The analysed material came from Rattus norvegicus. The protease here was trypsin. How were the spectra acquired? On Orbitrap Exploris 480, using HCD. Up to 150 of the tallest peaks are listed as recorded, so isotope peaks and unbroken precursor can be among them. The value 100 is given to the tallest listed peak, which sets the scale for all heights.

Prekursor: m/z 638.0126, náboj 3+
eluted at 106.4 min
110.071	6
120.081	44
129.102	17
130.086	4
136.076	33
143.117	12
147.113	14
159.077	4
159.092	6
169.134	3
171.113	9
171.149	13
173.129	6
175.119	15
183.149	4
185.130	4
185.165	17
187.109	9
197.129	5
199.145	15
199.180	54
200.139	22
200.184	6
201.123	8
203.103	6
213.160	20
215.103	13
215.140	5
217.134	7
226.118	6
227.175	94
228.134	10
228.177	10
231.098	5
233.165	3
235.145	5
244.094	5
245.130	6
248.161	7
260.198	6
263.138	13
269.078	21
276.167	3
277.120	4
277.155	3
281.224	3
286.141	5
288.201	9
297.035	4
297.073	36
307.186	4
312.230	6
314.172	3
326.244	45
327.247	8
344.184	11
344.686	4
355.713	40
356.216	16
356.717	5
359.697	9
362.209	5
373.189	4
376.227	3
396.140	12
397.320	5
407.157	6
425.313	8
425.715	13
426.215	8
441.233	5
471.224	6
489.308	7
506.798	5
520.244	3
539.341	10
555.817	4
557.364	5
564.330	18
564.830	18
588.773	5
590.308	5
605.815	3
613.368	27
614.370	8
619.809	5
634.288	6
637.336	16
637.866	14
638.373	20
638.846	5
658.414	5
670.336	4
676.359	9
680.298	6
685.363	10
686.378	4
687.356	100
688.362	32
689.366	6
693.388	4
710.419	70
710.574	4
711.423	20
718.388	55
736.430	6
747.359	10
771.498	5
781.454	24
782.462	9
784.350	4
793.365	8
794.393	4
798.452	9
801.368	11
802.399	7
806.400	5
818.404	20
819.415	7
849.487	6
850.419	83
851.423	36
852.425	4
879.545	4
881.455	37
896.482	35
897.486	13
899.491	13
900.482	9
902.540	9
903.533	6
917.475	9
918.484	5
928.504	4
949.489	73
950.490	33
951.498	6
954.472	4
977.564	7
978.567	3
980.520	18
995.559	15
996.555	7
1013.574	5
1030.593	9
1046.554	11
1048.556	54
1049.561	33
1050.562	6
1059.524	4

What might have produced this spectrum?
NINEYLAVVDAPPVELR (near certain)

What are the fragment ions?
- y6, 710.419
- y6²⁺, 355.713
- y8, 896.482
- immonium Y, 136.076
- y5, 613.368
- y7, 781.454
- a2, 200.139
- y6 M+1, 711.423
- b7, 818.404
- y6²⁺ M+1, 356.216
- y9, 995.559
- y1, 175.119
- y8 M+1, 897.486
- y16²⁺, 899.491
- b7-NH3, 801.368
- b2, 228.134
- b6, 747.359
- b8, 917.475
- y2, 288.201
- y7 M+1, 782.462
- y5 M+1, 614.370
- y9 M+1, 996.555
- b7 M+1, 819.415
- b5, 634.288
- NEY internal, 407.157
- b4, 471.224
- b8 M+1, 918.484
- VDA internal, 286.141
- y6²⁺ M+2, 356.717
- y5²⁺, 307.186
- y6-NH3, 693.388
- VVD internal, 314.172
- INEY internal, 520.244
Probable second peptide in the scan: LLVVYPWTQR, 2+, precursor 637.87. Ions: b2 227.175, b3 326.244, b4 425.313, y4 590.308, y5 687.356, y6 850.419, y7 949.489, y8 1048.556